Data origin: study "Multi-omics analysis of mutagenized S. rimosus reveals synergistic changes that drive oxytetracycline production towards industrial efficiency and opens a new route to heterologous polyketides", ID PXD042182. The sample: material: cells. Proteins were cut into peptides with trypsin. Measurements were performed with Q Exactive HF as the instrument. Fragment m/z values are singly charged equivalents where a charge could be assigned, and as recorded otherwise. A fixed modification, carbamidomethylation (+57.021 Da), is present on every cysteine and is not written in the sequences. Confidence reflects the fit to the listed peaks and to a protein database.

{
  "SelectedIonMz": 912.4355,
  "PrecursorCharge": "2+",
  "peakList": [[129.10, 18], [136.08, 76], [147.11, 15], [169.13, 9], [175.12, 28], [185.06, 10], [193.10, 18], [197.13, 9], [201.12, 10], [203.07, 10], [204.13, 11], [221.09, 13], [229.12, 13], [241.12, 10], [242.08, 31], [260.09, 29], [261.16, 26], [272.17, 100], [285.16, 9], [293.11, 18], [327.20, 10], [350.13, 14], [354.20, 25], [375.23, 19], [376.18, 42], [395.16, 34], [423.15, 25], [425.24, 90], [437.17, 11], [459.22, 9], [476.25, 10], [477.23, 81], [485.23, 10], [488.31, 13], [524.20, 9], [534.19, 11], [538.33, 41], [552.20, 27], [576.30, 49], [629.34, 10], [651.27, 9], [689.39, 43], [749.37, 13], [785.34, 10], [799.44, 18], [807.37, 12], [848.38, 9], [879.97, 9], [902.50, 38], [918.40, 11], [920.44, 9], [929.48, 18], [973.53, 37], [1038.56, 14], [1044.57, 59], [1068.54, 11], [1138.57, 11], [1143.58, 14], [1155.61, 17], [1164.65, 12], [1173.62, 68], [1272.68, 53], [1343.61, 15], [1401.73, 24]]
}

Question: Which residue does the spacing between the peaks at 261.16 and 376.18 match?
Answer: Difference 115.02, in line with asparagine (N) with deamidation (residue mass 115.03).

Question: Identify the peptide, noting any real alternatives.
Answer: DSGYEVEAANVLVTN[+0.9840]GGK, probability 99%

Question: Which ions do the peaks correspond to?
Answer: y1-H2O 129.10; imm(Y) 136.08; y1 147.11; b2-H2O 185.06; internal GY-CO 193.10; internal VT 201.12; b2 203.07; y2 204.13; internal GY 221.09; internal EV 229.12; b3-H2O 242.08; b3 260.09; y3 261.16; internal ANV 285.16; internal YE 293.11; internal GYE 350.13; y4 376.18; a4 395.16; b4 423.15; internal SGYE 437.17; y5-H2O 459.22; y5 477.23; a5 524.20; b5-H2O 534.19; b5 552.20; y6 576.30; b6 651.27; y7 689.39; y9 902.50; y10 973.53; y11 1044.57; y12-H2O 1155.61; y12 1173.62; y13 1272.68; y14 1401.73

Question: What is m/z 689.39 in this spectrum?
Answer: It is y7 at m/z 689.39: the last 7 residues (LVTNGGK), charge 1+.

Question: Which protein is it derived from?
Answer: Aminotransferase (SRIMR7_22210, A0ABY3Z8T3), residues 99 to 116.